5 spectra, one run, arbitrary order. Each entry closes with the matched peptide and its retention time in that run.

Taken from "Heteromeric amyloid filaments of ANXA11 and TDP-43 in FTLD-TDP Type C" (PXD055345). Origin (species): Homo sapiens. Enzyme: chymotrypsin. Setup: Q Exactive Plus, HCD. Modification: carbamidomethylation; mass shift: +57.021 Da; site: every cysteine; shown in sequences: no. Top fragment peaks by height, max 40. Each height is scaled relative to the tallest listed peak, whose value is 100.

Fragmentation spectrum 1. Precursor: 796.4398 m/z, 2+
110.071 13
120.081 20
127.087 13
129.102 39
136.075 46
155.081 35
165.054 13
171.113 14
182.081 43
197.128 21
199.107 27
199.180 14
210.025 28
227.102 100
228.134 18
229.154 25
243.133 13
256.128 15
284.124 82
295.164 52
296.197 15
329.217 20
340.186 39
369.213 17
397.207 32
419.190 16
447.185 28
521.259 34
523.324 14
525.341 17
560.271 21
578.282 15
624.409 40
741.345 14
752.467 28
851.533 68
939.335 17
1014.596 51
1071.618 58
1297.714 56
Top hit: KLSPVVGAVYGPELY (99%)
Peaks accounted for: 127.09: GP-CO internal | 136.08: immonium Y | 155.08: GP internal | 171.11: AV internal | 182.08: y1 | 197.13: PV internal | 199.11: PE-CO internal | 227.10: PE internal | 228.13: VGA internal | 243.13: EL internal | 284.12: GPE internal | 295.16: y2 | 296.20: PVV internal | 329.22: b3 | 340.19: PEL internal | 397.21: GPEL internal | 447.19: YGPE internal | 521.26: y4 | 523.32: PVVGAV internal | 525.34: b5 | 560.27: y5-H2O | 578.28: y5 | 624.41: b6 | 741.35: y6 | 752.47: b8 | 851.53: b9 | 1014.60: b10 | 1071.62: b11 | 1297.71: b13
Recorded at 91.7 min

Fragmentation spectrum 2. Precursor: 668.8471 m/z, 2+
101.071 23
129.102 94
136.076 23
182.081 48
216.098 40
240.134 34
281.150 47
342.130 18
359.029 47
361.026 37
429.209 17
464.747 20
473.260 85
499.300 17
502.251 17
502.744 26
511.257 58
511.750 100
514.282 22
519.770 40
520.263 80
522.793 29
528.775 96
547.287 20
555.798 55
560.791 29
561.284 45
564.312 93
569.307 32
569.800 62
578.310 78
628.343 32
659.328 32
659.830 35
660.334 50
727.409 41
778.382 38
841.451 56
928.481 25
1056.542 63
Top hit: VRDKEVNSQVY (99%)
Peaks accounted for: 101.07: immonium Q | 136.08: immonium Y | 182.08: y1 | 216.10: SQ internal | 281.15: y2 | 429.21: VNSQ internal | 464.75: b8(2+) | 499.30: b4 | 519.77: b9-H2O(2+) | 520.26: b9-NH3(2+) | 528.78: b9(2+) | 569.31: b10-H2O(2+) | 569.80: b10-NH3(2+) | 578.31: b10(2+) | 628.34: b5 | 660.33: precursor-NH3(2+) | 727.41: b6 | 841.45: b7 | 928.48: b8 | 1056.54: b9
Recorded at 19.9 min

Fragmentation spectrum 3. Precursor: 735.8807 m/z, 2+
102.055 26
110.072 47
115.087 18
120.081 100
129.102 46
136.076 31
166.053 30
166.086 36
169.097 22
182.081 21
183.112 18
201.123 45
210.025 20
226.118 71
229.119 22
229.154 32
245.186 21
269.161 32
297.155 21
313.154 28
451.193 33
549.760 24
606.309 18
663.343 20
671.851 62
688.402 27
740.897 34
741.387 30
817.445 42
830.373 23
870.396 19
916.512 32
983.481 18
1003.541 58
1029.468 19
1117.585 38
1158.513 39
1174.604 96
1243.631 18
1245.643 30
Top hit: AGPAGNSVETRGELL (99%)
Peaks accounted for: 102.06: immonium E | 169.10: PA internal | 201.12: VE-CO internal | 226.12: b3 | 229.12: VE internal | 245.19: y2 | 269.16: a4 | 297.16: b4 | 451.19: b6-NH3 | 663.34: y13-NH3(2+) | 671.85: y13(2+) | 688.40: y6 | 817.45: y7 | 916.51: y8 | 1003.54: y9 | 1117.59: y10 | 1174.60: y11 | 1245.64: y12
Recorded at 57.6 min

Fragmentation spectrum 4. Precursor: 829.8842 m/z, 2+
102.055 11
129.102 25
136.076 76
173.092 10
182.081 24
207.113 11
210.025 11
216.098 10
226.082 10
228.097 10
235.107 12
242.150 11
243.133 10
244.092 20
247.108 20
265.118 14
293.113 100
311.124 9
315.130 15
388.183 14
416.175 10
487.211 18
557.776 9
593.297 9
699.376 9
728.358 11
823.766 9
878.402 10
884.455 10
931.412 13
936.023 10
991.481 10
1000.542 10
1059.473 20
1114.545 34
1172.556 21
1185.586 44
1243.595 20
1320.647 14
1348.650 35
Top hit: ATNEAIQRTEAYEY (99%)
Peaks accounted for: 102.06: immonium E | 136.08: immonium Y | 173.09: b2 | 182.08: y1 | 207.11: AY-CO internal | 216.10: TN internal | 226.08: NE-H2O internal | 235.11: AY internal | 242.15: IQ internal | 244.09: NE internal | 293.11: y2-H2O | 311.12: y2 | 315.13: NEA internal | 388.18: a4 | 416.18: b4 | 487.21: b5 | 557.78: b10(2+) | 593.30: b11(2+) | 728.36: b7 | 884.46: b8 | 931.41: y7 | 1059.47: y8 | 1114.55: b10 | 1172.56: y9 | 1185.59: b11 | 1243.60: y10 | 1320.65: a12 | 1348.65: b12
Recorded at 49.6 min

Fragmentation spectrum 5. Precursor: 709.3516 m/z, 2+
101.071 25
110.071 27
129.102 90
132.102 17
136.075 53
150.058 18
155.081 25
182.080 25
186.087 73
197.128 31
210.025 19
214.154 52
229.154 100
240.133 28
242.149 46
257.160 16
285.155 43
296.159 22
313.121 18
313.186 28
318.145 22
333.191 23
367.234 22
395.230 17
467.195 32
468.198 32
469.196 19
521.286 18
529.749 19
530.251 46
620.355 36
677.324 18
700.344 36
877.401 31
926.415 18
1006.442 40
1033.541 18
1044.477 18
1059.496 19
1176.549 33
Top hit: QLAVEAESEQKW (99%)
Peaks accounted for: 101.07: a1 | 214.15: a2 | 242.15: b2 | 296.16: b3-NH3 | 313.19: b3 | 333.19: y2 | 395.23: b4-NH3 | 677.32: y5 | 700.34: precursor-H2O(2+) | 877.40: y7 | 1006.44: y8 | 1176.55: y10
Recorded at 62.9 min